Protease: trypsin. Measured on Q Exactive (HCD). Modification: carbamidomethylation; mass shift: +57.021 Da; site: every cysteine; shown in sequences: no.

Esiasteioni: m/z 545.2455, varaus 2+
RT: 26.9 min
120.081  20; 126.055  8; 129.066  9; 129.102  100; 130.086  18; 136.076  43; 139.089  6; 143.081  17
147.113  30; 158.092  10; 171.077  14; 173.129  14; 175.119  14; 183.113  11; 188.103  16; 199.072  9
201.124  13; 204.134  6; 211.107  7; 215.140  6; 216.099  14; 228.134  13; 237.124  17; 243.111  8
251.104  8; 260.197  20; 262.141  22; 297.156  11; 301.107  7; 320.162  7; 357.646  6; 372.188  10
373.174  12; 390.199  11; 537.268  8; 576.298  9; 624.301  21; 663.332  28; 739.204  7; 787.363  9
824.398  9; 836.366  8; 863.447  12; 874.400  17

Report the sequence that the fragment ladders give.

Precursor at m/z 545.2455 and 2+, hence neutral mass 1088.476 Da.

The y ions, taken from the C-terminus, build up from water plus a proton (19.018):
y1 147.113: +128.095 = K
y2 262.141: +115.028 = D
y3 390.199: +128.058 = Q
y4 537.268: +147.069 = F
y5 624.301: +87.033 = S
y6 787.363: +163.062 = Y
y7 874.400: +87.037 = S
From the last y ion to the intact peptide (MH+): 215.08 = a gap, perhaps N + T, or Q + S

Combined: {215.08}SYSFQDK. These steps give only the mass of each gap.

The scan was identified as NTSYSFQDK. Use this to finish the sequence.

215.08 = NT (calculated 215.091)
Whole peptide: calculated 1088.477 Da, measured 1088.476.

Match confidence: very high
Fragment matches: 120.081: imm F | 129.102: y1-H2O | 130.086: y1-NH3 | 136.076: imm Y | 147.113: y1 | 188.103: a2 | 199.072: b2-NH3 | 216.099: b2 | 262.141: y2 | 372.188: y3-H2O | 373.174: y3-NH3 | 390.199: y3 | 537.268: y4 | 624.301: y5 | 787.363: y6 | 874.400: y7